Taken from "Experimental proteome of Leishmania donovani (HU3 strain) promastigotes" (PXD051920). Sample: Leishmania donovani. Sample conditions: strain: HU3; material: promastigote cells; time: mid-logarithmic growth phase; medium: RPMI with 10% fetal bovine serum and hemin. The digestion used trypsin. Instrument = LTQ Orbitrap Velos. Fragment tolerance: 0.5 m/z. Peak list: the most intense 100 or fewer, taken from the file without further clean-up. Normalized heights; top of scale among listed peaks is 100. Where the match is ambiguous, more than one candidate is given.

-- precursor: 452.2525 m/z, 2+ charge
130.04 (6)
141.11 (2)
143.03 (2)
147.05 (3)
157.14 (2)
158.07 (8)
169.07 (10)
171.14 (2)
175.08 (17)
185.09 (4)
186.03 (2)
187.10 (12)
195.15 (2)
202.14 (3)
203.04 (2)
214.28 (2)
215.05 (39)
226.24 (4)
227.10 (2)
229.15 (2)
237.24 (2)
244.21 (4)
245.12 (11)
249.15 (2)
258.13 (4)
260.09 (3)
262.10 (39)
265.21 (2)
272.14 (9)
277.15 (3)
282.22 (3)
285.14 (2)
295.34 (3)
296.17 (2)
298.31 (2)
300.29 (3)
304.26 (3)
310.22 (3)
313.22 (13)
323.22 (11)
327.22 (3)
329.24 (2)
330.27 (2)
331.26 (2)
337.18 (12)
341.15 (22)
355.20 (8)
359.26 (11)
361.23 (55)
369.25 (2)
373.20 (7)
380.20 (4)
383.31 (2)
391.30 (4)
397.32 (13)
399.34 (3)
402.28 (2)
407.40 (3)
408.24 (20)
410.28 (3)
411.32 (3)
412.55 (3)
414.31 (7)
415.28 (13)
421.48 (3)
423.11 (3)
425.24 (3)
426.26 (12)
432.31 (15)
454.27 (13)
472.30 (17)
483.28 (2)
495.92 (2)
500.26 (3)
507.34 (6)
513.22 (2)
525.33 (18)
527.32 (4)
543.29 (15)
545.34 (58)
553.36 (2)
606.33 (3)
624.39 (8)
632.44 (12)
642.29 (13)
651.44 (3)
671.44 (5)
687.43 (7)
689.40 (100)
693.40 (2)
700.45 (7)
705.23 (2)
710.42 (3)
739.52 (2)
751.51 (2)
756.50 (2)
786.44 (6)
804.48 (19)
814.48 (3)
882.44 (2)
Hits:
* VDGSLAVSR	99%
Monoisotopic mass: 902.4821 Da
Precursor mass error: +9.2 ppm
Matched intensity: 65%
Backbone bonds with an ion: 8 of 8
Annotated peaks: 157.14 = y1-H2O, 158.07 = y1-NH3, 175.08 = y1, 187.10 = a2, 215.05 = b2, 245.12 = y2-NH3, 262.10 = y2, 272.14 = b3, 341.15 = b4-H2O, 359.26 = b4, 361.23 = y3, 414.31 = y4-H2O, 415.28 = y4-NH3, 432.31 = y4, 454.27 = b5-H2O, 472.30 = b5, 525.33 = b6-H2O, 527.32 = y5-H2O, 543.29 = b6, 545.34 = y5, 624.39 = b7-H2O, 632.44 = y6, 642.29 = b7, 671.44 = y7-H2O, 689.40 = y7, 786.44 = y8-H2O, 804.48 = y8